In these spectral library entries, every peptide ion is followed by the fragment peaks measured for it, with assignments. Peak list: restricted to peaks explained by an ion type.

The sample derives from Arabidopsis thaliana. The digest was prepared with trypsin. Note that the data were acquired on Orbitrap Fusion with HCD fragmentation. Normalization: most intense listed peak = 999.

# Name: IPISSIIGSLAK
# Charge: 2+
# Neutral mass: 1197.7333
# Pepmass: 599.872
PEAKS
86.0960:436 L/I immonium,
129.1020:85 y1-18,
130.0861:69 y1-17,
147.1129:151 y1,
183.1490:700 a2,
199.1802:111 II-28 internal,
211.1439:525 b2,
218.1505:67 y2,
227.1767:67 II internal,
298.1765:119 PIS internal,
475.2876:140 y5,
543.3331:600 y11^2+,
588.3731:169 y6,
701.4609:87 y7,
788.4856:189 y8,
875.5211:999 y9,
988.6040:289 y10,
1085.6573:139 y11
END
Posterior probability: 99%

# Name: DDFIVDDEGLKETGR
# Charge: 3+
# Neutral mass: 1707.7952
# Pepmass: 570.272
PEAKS
120.0805:999 F immonium,
231.0609:292 b2,
333.1850:141 y3,
378.1297:202 b3,
462.2363:118 y4,
502.7547:215 y9^2+,
503.2542:231 y9^2+ M+1,
560.2669:357 y10^2+,
560.7701:414 y10^2+ M+1,
590.3238:200 y5,
609.8026:930 y11^2+,
666.3397:230 y12^2+,
760.4382:211 y7,
1218.5800:169 y11
END
Posterior probability: 99%

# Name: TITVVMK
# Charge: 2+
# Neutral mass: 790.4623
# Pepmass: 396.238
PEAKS
72.0806:40 V immonium,
74.0599:66 a1,
84.0806:63 K-17 immonium,
86.0962:153 L/I immonium,
104.0527:23 M immonium,
129.1021:96 y1-18,
130.0862:44 y1-17,
147.1126:148 y1,
173.1284:109 TV-28 internal,
187.1439:999 a2,
199.1447:12 VV internal,
201.1234:251 TV internal,
203.1211:37 VM-28 internal,
215.1389:68 b2,
231.1161:15 VM internal,
260.1425:34 y2-18,
278.1534:255 y2,
300.1918:175 TVV internal,
377.2217:158 y3,
431.2316:11 TVVM internal,
476.2895:40 y4,
577.3372:199 y5
END
Posterior probability: 99%